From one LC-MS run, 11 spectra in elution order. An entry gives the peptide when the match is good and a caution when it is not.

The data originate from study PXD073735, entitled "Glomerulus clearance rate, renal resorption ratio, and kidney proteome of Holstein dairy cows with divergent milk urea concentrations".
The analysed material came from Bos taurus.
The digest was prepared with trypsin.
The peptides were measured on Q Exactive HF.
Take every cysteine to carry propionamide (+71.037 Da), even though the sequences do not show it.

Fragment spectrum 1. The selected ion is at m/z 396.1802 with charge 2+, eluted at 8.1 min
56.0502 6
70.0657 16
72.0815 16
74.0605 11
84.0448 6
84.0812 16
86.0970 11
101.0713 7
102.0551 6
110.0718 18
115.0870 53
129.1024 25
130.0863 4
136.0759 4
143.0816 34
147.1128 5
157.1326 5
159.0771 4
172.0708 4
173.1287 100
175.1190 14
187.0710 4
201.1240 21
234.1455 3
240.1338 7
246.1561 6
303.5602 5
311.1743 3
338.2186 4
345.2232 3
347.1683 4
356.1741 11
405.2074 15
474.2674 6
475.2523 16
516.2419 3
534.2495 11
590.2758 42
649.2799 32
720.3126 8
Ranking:
#1 AADESE(+14.02)R | 85%
Peaks accounted for: 84.04 immonium E-H2O, 102.06 immonium E, 115.09 a2, 143.08 b2, 175.12 y1, 405.21 y3, 516.24 y4-H2O, 534.25 y4, 649.28 y5, 720.31 y6

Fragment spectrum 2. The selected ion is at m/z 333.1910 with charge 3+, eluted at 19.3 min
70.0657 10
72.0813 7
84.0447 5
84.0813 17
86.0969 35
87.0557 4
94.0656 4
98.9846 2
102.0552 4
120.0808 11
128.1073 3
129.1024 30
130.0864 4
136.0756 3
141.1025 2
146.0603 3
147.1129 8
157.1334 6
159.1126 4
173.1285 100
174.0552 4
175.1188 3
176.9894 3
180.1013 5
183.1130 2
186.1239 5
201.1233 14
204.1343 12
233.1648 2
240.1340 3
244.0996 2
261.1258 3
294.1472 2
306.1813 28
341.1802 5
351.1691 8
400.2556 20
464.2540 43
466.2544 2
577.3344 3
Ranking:
#1 KQYLIM(+15.99)GK with an M+1 precursor | 99%
Peaks accounted for: 84.04 immonium Q-NH3, 84.08 immonium K-NH3, 86.10 immonium L/I, 120.08 b2-H2O(2+), 129.10 y1-H2O, 130.09 y1-NH3, 136.08 immonium Y, 147.11 y1, 186.12 y2-H2O, 204.13 y2, 240.13 b2-NH3, 351.17 y3, 400.26 y4-CH4SO, 464.25 y4, 577.33 y5

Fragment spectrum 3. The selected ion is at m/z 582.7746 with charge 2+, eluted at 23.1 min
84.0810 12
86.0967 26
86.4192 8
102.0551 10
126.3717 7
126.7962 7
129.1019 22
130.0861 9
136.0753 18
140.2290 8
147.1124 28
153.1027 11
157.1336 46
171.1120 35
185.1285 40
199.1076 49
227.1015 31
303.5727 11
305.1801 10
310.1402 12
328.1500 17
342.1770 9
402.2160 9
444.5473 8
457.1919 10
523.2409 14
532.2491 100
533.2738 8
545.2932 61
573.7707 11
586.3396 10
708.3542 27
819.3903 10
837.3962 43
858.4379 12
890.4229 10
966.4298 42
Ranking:
#1 TPEEYPE(+14.02)SAK | 85%
Peaks accounted for: 84.08 immonium K-NH3, 102.06 immonium E, 129.10 y1-H2O, 130.09 y1-NH3, 136.08 immonium Y, 147.11 y1, 171.11 a2, 199.11 b2, 227.10 int. PE, 305.18 y3, 310.14 b3-H2O, 328.15 b3, 457.19 b4, 523.24 y9-H2O(2+), 532.25 y9(2+), 545.29 y5, 573.77 p-H2O(2+), 708.35 y6, 819.39 y7-H2O, 837.40 y7, 966.43 y8

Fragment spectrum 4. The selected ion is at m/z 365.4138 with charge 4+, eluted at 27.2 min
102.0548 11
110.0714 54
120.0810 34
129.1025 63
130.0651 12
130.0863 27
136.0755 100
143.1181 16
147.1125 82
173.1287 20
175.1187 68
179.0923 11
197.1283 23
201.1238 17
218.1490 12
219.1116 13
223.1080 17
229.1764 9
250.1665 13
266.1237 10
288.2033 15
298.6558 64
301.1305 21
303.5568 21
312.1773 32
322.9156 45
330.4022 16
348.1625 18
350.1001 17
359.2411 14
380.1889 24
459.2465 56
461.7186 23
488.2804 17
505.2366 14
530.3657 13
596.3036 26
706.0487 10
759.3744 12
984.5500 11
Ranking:
#1 DSM(+15.99)VSYYHFHR with an M+1 precursor | 99%
Peaks accounted for: 110.07 immonium H, 120.08 immonium F, 136.08 immonium Y, 175.12 y1, 298.66 y4(2+), 301.13 int. YH, 312.18 y2, 350.10 b3, 380.19 y5(2+), 459.25 y3, 461.72 y6(2+), 505.24 y7(2+), 596.30 y4, 759.37 y5

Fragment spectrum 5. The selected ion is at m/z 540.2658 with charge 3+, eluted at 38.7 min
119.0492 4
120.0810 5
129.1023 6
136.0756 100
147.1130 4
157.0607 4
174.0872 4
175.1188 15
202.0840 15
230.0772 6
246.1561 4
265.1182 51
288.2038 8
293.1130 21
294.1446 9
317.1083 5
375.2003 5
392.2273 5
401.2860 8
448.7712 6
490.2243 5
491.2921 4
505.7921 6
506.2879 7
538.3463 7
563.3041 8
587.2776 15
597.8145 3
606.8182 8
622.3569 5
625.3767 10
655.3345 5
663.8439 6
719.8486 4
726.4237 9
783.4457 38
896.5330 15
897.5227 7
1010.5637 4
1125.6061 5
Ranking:
#1 YENSN(+0.98)NLGTSHLLR | 85%
#2 YENSNN(+0.98)LGTSHLLR | 10%
Peaks accounted for (first sequence): 136.08 immonium Y, 174.09 int. NS-CO, 175.12 y1, 202.08 int. NS, 230.08 int. N(+0.98)N, 265.12 a2, 288.20 y2, 293.11 b2, 317.11 int. NSN(+0.98), 392.23 y7(2+), 401.29 y3, 448.77 y8(2+), 505.79 y9(2+), 538.35 y4, 563.30 y10(2+), 597.81 y11-H2O(2+), 606.82 y11(2+), 625.38 y5, 655.33 y12-NH3(2+), 663.84 y12(2+), 719.85 y13-NH3(2+), 726.42 y6, 783.45 y7, 896.53 y8, 1010.56 y9, 1125.61 y10

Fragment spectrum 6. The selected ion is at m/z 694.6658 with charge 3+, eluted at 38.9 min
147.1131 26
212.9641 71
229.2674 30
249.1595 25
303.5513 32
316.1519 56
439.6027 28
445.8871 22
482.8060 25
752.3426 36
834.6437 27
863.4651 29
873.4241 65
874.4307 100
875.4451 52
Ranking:
#1 SDIYVCM(+15.99)ISSAHNVAAQGK with an M+1 precursor | 50%
Peaks accounted for: 147.11 y1, 316.15 b3, 752.34 b6, 874.43 y16-H2O(2+)

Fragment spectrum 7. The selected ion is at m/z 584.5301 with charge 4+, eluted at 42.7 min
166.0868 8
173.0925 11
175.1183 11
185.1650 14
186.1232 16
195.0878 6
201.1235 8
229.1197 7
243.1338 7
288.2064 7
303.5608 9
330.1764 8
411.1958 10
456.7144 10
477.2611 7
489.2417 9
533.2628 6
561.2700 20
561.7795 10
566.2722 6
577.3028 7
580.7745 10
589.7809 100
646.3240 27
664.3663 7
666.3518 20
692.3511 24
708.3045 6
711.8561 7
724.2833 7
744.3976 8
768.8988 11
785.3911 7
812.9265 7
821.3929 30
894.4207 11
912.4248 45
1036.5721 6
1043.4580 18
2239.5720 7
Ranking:
#1 TAIHTAAMDMLGGSGVESQCRK with an M+1 precursor | 90%
Peaks accounted for: 173.09 b2, 201.12 int. VE-CO, 229.12 int. VE, 411.20 y6(2+), 456.71 b9(2+), 477.26 y3, 489.24 y8(2+), 561.27 y10(2+), 577.30 b6-H2O, 580.77 y11-H2O(2+), 589.78 y11(2+), 646.32 y12(2+), 666.35 b7, 692.35 y5, 711.86 y13(2+), 821.39 y6, 894.42 b9-H2O, 912.42 b9, 1043.46 b10

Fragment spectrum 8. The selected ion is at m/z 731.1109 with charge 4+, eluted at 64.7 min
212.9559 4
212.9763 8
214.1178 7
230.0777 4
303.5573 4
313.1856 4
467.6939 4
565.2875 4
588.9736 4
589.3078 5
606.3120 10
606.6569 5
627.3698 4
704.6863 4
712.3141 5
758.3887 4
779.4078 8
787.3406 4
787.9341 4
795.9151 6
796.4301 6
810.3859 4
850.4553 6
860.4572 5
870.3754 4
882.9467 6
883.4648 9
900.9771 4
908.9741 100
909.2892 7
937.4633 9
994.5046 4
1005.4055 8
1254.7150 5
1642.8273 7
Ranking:
#1 ETQEELGM(+15.99)AVPEEQVWGVLRPVHDR with an M+1 precursor | 60%
Peaks accounted for: 606.31 y15(3+), 712.31 b6-H2O, 779.41 y6, 787.34 b7, 795.92 y13(2+), 860.46 y14(2+), 870.38 b8-CH4SO, 908.97 y15(2+), 1005.41 b9

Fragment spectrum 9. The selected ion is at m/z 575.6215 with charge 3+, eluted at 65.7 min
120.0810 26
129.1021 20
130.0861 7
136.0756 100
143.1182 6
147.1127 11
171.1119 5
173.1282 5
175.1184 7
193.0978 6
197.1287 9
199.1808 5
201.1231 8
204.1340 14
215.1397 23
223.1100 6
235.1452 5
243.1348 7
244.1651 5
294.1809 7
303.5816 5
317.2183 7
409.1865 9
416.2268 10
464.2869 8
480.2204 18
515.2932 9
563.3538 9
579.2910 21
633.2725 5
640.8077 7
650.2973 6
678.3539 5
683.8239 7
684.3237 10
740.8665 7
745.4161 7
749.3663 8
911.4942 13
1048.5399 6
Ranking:
#1 FGNAM(+15.99)LYGYQVGLFK with an M+1 precursor | 99%
Peaks accounted for: 120.08 immonium F, 129.10 y1-H2O, 130.09 y1-NH3, 136.08 immonium Y, 143.12 int. GL-CO, 147.11 y1, 171.11 int. GL, 204.13 y3(2+), 294.18 y2, 464.29 y4, 563.35 y5, 633.27 b6-NH3, 650.30 b6, 749.37 b7-CH4SO, 911.49 y8

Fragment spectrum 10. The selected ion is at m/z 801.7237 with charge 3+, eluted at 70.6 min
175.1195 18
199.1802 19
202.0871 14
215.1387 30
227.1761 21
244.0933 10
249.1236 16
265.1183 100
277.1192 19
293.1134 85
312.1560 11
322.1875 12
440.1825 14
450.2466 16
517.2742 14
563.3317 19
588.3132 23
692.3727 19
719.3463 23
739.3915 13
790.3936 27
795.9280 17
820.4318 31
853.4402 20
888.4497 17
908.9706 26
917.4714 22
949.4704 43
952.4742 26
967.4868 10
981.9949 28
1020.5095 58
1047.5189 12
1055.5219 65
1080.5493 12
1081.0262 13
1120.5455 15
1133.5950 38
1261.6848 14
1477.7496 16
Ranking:
#1 YEFEQDLSEKLAEQELQFR with an M+1 precursor | 99%
Peaks accounted for: 175.12 y1, 244.09 int. QD, 249.12 int. EF-CO, 265.12 a2, 277.12 int. EF, 293.11 b2, 322.19 y2, 440.18 b3, 450.25 y3, 563.33 y4, 692.37 y5, 739.39 y12(2+), 795.93 y13(2+), 820.43 y6, 853.44 y14(2+), 917.47 y15(2+), 949.47 y7, 981.99 y16(2+), 1020.51 y8, 1055.52 y17(2+), 1133.60 y9, 1261.68 y10, 1477.75 y12

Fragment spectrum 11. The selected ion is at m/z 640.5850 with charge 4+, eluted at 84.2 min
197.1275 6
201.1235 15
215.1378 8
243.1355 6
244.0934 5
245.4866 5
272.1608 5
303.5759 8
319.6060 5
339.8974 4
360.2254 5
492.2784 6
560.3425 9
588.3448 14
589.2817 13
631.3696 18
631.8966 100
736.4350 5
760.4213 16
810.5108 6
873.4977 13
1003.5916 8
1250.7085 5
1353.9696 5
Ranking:
#1 SLESDLEDLKDQIAQLEASLAAAK with an M+1 precursor | 90%
Peaks accounted for: 201.12 b2, 272.16 y3-NH3, 360.23 y4, 492.28 y10-H2O(2+), 560.34 y6, 631.37 y7, 760.42 y8, 873.50 y9